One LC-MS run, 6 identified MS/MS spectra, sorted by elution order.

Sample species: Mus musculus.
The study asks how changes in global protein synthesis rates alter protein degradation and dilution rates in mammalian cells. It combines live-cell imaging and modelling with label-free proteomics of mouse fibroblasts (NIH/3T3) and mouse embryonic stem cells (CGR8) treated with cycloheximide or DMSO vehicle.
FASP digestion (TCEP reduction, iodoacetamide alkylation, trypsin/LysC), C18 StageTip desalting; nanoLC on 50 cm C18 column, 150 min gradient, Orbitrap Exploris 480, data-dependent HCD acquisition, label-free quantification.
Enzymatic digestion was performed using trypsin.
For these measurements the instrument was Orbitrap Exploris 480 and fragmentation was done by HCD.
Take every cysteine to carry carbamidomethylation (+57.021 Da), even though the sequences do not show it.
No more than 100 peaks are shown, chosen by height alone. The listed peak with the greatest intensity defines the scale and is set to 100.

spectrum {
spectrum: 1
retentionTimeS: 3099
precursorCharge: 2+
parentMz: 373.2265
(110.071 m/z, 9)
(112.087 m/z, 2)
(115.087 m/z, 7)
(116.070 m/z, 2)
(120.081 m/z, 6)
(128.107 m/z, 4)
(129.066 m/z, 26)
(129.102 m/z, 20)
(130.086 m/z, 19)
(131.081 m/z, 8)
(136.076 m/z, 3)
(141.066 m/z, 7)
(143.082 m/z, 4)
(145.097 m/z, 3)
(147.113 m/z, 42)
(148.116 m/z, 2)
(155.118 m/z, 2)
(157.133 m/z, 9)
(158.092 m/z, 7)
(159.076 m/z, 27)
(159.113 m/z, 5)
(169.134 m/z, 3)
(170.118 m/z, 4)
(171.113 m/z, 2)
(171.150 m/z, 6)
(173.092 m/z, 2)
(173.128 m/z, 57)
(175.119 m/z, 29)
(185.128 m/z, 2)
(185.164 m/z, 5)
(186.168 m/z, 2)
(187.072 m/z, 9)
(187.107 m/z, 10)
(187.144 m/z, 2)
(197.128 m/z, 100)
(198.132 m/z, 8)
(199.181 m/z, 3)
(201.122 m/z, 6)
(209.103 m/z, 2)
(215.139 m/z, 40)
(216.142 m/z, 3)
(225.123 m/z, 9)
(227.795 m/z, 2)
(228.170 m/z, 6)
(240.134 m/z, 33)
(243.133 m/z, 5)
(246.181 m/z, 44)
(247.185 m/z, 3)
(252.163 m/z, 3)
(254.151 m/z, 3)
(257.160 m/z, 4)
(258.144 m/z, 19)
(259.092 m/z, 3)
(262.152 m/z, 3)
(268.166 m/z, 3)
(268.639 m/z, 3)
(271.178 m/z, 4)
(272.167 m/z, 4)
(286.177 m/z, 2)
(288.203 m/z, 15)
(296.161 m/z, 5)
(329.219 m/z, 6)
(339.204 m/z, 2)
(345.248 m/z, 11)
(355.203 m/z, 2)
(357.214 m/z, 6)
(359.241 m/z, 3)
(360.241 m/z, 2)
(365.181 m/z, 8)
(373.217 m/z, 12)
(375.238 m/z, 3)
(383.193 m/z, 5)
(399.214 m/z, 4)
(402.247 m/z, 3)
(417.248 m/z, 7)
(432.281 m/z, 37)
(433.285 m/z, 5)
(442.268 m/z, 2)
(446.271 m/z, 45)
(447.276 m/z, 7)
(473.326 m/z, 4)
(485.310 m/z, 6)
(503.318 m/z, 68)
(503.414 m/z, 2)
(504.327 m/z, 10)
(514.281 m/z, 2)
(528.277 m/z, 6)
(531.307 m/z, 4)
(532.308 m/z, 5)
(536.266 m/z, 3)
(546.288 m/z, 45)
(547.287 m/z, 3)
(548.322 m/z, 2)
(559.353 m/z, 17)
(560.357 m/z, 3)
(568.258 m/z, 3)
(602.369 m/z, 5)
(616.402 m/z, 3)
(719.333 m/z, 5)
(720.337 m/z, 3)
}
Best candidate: EIASVVK
Confidence: confident
Peak assignments:
| m/z | ion |
|---|---|
| 129.102 | y1-18 |
| 130.086 | y1-17 |
| 147.113 | y1 |
| 148.116 | y1+i |
| 215.139 | a2 |
| 216.142 | a2+i |
| 225.123 | b2-18 |
| 228.170 | y2-18 |
| 240.134 | ASV-18 internal |
| 243.133 | b2 |
| 246.181 | y2 |
| 247.185 | y2+i |
| 252.163 | y5^2 |
| 258.144 | ASV internal |
| 286.177 | a3 |
| 296.161 | b3-18 |
| 345.248 | y3 |
| 357.214 | ASVV internal |
| 383.193 | b4-18 |
| 432.281 | y4 |
| 433.285 | y4+i |
| 485.310 | y5-18 |
| 503.318 | y5 |
| 616.402 | y6 |

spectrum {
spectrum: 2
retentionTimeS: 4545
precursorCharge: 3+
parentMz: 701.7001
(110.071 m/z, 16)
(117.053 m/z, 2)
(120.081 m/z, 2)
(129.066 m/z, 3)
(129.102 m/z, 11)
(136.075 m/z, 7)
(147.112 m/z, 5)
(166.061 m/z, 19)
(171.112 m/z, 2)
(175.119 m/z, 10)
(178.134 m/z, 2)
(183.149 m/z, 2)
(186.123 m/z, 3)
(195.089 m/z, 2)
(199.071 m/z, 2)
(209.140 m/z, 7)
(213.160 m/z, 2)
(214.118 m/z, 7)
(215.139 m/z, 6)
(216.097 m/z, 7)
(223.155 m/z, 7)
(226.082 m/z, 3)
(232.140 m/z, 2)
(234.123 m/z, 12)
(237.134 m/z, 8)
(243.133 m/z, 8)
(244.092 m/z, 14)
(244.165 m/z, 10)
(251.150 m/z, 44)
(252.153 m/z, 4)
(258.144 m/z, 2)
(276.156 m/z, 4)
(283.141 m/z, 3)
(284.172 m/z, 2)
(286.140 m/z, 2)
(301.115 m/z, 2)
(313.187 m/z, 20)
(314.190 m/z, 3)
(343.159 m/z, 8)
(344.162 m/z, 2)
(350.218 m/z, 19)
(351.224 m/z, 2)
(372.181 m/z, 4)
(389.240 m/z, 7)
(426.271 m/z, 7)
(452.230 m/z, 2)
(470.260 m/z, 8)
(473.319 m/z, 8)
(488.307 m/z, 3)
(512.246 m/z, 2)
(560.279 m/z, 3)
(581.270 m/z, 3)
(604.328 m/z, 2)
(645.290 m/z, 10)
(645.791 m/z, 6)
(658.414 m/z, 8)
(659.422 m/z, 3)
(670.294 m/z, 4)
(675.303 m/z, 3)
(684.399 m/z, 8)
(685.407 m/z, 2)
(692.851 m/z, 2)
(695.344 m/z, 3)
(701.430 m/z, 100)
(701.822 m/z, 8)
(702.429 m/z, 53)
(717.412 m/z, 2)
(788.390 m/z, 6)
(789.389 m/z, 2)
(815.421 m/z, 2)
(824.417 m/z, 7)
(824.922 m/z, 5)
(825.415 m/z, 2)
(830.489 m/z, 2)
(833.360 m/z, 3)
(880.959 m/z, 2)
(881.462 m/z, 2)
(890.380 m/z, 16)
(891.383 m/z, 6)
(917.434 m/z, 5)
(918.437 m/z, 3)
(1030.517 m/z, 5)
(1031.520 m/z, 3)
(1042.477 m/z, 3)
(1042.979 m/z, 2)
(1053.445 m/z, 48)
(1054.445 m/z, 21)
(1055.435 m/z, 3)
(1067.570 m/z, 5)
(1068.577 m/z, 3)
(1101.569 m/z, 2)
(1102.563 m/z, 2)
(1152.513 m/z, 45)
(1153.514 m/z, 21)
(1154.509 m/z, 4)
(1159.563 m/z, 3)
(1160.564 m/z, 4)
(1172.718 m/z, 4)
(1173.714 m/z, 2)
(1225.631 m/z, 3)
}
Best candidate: NEVLPSTHGTPASASALPEPK
Confidence: fairly confident
Peak assignments:
| m/z | ion |
|---|---|
| 110.071 | imm(H) |
| 129.102 | y1-18 |
| 147.112 | y1 |
| 216.097 | a2 |
| 226.082 | b2-18 |
| 244.092 | b2 |
| 244.165 | y2 |
| 343.159 | b3 |
| 344.162 | b3+i |
| 470.260 | y4 |
| 824.417 | y17^2 |
| 824.922 | y17^2+i |
| 880.959 | y18^2 |
| 881.462 | y18^2+i |
| 1067.570 | y11 |
| 1068.577 | y11+i |
| 1225.631 | y13 |
Further peaks fit a co-eluting peptide: IHVYGYSMGYGR, 2+, precursor 701.83. Ions: y1 175.119, y2 232.140, b2 251.150, b3 350.218, y6 670.294, y7 833.360, y8 890.380, y9 1053.445, y10 1152.513

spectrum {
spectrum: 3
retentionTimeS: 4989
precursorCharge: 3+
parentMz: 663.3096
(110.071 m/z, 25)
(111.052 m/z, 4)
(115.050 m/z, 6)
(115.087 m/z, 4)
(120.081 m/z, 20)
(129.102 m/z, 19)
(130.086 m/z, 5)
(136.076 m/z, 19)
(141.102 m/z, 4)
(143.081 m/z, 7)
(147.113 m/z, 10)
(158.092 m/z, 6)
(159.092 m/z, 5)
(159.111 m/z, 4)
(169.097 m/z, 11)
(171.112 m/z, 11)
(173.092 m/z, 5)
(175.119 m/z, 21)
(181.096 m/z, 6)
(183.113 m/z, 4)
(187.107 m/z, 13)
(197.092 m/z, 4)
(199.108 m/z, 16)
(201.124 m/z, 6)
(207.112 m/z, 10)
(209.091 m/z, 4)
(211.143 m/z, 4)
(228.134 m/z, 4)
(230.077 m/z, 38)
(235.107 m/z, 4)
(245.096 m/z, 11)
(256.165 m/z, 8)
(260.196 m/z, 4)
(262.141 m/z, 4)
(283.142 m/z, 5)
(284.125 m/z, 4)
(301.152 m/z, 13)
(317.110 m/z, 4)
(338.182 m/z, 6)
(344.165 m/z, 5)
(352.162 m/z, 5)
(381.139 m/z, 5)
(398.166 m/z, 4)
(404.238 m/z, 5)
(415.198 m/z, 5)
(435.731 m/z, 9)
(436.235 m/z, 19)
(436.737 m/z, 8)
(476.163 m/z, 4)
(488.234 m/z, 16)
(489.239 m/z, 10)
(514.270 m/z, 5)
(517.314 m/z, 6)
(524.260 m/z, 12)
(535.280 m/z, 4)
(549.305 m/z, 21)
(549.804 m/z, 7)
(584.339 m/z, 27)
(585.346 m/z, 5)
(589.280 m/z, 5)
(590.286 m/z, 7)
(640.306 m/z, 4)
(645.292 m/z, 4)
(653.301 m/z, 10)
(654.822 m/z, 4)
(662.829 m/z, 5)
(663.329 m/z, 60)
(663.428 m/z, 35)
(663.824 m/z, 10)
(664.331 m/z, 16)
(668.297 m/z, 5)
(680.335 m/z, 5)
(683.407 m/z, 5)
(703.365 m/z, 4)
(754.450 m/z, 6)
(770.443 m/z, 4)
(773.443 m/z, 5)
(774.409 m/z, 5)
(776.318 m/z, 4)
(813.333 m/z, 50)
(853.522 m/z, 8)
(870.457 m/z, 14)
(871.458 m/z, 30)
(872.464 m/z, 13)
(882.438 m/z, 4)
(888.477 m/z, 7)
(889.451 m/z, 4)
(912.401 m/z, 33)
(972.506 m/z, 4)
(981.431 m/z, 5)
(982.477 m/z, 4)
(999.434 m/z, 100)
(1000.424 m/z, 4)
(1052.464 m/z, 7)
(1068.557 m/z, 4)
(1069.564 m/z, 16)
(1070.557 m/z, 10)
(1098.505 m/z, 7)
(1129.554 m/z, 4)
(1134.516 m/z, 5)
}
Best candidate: LNPTWNQPNQDTEAGFR
Confidence: fairly confident
Peak assignments:
| m/z | ion |
|---|---|
| 120.081 | imm(F) |
| 158.092 | y1-17 |
| 159.092 | imm(W) |
| 175.119 | y1 |
| 228.134 | b2 |
| 680.335 | y6 |
| 1134.516 | y10 |
Further peaks fit a co-eluting peptide: GGDVSVCEWYR, 2+, precursor 664.29. Ions: b2 115.050, b3 230.077, y2 338.182, y3 524.260, y4 653.301, y5 813.333, y6 912.401, y7 999.434, y8 1098.505

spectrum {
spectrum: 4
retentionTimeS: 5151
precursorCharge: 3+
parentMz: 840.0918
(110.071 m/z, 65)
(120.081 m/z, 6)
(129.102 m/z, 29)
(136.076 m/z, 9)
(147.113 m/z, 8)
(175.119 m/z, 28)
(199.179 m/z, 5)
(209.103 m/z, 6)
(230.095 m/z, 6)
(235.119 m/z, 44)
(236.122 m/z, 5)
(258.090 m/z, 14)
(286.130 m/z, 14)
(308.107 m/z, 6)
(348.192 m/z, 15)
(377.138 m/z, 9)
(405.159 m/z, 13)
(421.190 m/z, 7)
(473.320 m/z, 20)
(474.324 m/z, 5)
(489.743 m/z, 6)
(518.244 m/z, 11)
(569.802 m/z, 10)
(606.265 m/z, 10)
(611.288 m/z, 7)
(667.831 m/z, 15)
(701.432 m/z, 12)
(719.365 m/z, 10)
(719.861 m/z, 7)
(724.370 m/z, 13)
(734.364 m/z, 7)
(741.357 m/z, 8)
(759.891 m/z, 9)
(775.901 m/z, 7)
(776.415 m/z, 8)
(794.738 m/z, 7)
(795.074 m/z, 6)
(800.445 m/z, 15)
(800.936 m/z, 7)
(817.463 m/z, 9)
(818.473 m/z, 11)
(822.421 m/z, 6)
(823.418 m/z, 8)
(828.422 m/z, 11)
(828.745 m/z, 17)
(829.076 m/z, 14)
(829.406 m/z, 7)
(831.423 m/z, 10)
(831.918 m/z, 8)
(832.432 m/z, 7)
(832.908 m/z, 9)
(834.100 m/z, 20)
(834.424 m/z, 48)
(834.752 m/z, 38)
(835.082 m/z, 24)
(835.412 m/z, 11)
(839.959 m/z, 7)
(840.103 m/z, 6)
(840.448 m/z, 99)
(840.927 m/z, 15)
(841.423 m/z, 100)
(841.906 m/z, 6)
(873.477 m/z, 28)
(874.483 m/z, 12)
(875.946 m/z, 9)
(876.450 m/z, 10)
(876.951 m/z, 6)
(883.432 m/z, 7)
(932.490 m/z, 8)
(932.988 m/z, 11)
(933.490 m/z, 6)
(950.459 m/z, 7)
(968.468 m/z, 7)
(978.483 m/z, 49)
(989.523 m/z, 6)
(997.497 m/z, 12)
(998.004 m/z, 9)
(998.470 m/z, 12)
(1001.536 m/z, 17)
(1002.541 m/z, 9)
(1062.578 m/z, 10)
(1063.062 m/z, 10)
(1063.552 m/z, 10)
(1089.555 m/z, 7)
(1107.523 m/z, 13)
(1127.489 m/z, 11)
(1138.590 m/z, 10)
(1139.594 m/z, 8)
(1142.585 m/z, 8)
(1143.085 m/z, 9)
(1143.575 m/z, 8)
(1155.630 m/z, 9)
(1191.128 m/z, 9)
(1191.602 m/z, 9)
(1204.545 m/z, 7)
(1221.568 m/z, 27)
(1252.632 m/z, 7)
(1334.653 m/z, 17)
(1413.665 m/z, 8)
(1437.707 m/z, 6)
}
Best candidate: HPCFIIAEIGQNHQGDIDVAKR
Confidence: confident
Peak assignments:
| m/z | ion |
|---|---|
| 110.071 | imm(H) |
| 120.081 | imm(F) |
| 175.119 | y1 |
| 230.095 | PC-28 internal |
| 235.119 | b2 |
| 236.122 | b2+i |
| 258.090 | PC internal |
| 308.107 | CF internal |
| 377.138 | b3-18 |
| 405.159 | PCF internal |
| 421.190 | CFI internal |
| 473.320 | y4 |
| 474.324 | y4+i |
| 518.244 | PCFI internal |
| 569.802 | y10^2 |
| 701.432 | y6 |
| 719.365 | y13^2 |
| 719.861 | y13^2+i |
| 775.901 | y14^2 |
| 831.423 | y15-18^2 |
| 831.918 | y15-18^2+i |
| 834.100 | precursor-18^3 |
| 834.424 | precursor-17^3 |
| 834.752 | precursor-17^3+i |
| 835.082 | precursor-17^3+2i |
| 835.412 | precursor-17^3+3i |
| 873.477 | y8 |
| 874.483 | y8+i |
| 875.946 | y16^2 |
| 876.450 | y16^2+i |
| 876.951 | y16^2+2i |
| 932.490 | y17^2 |
| 932.988 | y17^2+i |
| 933.490 | y17^2+2i |
| 950.459 | b8-18 |
| 968.468 | b8 |
| 1001.536 | y9 |
| 1002.541 | y9+i |
| 1062.578 | y19^2 |
| 1142.585 | y20^2 |
| 1143.085 | y20^2+i |
| 1252.632 | y11 |
| 1437.707 | y13 |

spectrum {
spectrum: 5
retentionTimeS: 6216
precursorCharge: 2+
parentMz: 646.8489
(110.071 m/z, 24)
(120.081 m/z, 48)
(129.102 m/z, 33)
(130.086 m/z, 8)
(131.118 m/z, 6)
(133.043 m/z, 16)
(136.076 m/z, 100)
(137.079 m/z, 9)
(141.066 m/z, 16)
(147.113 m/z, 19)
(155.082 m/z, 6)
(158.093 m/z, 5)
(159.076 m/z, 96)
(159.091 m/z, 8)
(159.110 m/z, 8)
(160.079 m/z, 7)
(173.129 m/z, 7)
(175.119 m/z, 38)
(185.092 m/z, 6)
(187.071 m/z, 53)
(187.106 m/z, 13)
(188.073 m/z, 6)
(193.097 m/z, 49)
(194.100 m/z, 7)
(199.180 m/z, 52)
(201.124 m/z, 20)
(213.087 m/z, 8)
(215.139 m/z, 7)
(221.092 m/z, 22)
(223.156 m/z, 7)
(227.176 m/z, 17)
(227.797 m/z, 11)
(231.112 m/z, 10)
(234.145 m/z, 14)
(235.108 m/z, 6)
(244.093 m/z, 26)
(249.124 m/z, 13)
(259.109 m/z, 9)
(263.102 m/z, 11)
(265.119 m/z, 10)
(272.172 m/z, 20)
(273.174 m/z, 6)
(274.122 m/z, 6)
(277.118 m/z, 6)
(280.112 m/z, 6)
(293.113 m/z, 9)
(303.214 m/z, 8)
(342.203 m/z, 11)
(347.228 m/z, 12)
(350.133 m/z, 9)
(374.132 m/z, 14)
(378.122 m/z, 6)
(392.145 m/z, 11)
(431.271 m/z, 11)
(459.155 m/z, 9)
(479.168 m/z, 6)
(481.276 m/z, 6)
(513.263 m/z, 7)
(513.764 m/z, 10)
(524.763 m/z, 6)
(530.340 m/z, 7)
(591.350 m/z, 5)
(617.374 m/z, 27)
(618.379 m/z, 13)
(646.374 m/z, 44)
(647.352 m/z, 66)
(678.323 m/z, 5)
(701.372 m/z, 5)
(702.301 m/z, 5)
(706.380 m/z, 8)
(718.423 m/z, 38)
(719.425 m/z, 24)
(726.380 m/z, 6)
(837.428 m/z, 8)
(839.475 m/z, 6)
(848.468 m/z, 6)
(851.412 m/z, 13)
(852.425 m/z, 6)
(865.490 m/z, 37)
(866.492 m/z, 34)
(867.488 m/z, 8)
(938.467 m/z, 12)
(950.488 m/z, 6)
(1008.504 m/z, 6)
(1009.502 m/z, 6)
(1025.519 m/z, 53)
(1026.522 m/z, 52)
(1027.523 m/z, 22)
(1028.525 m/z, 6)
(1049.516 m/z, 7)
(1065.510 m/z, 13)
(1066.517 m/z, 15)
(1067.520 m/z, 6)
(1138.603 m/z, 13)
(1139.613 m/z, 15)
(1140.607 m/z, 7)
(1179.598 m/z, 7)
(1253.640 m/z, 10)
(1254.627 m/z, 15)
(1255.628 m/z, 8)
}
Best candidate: LLQTMDMIISK
Confidence: fairly confident
Peak assignments:
| m/z | ion |
|---|---|
| 129.102 | y1-18 |
| 130.086 | y1-17 |
| 147.113 | y1 |
| 199.180 | a2 |
| 227.176 | b2 |
| 234.145 | y2 |
| 347.228 | y3 |
| 524.763 | y9-18^2 |
| 591.350 | y5 |
| 706.380 | y6 |
| 837.428 | y7 |
| 938.467 | y8 |
| 1049.516 | y9-17 |
| 1066.517 | y9 |
| 1067.520 | y9+i |
| 1179.598 | y10 |
Further peaks fit a co-eluting peptide: DAGYEFDICFTSVQKR, 3+, precursor 645.97. Ions: y1 175.119, b2 187.071, b3 244.093, y2 303.214, y3 431.271, y4 530.340, y5 617.374, y6 718.423, y7 865.490, y8 1025.519, y9 1138.603

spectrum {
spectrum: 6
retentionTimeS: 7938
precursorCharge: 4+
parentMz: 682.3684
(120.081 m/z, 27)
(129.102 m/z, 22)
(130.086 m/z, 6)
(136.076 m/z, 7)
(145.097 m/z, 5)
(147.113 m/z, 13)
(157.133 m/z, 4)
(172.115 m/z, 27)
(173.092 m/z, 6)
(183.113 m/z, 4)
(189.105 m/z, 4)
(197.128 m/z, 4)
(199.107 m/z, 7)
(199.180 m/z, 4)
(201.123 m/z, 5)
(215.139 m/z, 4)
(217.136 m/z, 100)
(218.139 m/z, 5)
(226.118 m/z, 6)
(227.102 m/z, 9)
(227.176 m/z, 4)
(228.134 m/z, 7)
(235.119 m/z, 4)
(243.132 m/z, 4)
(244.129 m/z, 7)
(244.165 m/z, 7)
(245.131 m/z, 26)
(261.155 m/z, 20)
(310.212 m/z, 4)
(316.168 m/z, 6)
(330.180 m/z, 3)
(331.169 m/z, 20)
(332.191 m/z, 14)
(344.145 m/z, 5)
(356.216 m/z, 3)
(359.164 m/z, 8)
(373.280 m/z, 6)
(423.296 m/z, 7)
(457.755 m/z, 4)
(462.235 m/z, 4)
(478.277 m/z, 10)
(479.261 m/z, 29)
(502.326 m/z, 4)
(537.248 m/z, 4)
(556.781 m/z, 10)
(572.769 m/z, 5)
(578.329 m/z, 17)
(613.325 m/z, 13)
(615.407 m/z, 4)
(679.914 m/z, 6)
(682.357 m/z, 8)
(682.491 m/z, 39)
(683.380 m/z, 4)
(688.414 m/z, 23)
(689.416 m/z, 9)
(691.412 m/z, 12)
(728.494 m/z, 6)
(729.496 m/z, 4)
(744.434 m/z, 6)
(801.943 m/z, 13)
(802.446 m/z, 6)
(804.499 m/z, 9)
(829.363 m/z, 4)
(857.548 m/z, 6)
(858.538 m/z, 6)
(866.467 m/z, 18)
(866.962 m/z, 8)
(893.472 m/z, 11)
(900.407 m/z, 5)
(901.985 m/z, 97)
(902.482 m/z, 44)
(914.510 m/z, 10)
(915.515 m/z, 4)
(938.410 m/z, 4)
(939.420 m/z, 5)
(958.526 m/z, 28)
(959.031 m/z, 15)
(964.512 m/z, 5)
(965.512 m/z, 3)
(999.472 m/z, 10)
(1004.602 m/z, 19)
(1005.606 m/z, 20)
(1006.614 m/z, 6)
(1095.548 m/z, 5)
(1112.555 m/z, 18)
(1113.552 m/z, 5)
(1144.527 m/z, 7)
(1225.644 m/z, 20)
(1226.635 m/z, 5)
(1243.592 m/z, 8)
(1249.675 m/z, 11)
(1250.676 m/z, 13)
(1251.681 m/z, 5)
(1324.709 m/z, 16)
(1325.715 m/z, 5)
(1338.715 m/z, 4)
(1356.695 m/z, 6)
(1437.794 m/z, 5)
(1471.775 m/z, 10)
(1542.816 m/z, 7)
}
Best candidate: ATLDDLLDTLKLLEEEPEPLPHPK
Confidence: fairly confident
Peak assignments:
| m/z | ion |
|---|---|
| 129.102 | y1-18 |
| 130.086 | y1-17 |
| 145.097 | a2 |
| 147.113 | y1 |
| 173.092 | b2 |
| 244.165 | y2 |
| 457.755 | y8^2 |
| 478.277 | y4 |
| 688.414 | y6 |
| 689.416 | y6+i |
| 914.510 | y8 |
| 915.515 | y8+i |
Further peaks fit a co-eluting peptide: MLAEDELRDAVLLVFANK, 3+, precursor 683.03. Ions: b2 245.131, y2 261.155, b3 316.168, y3 332.191, y4 479.261, y5 578.329, y6 691.412, y7 804.499, b10 1144.527, b11 1243.592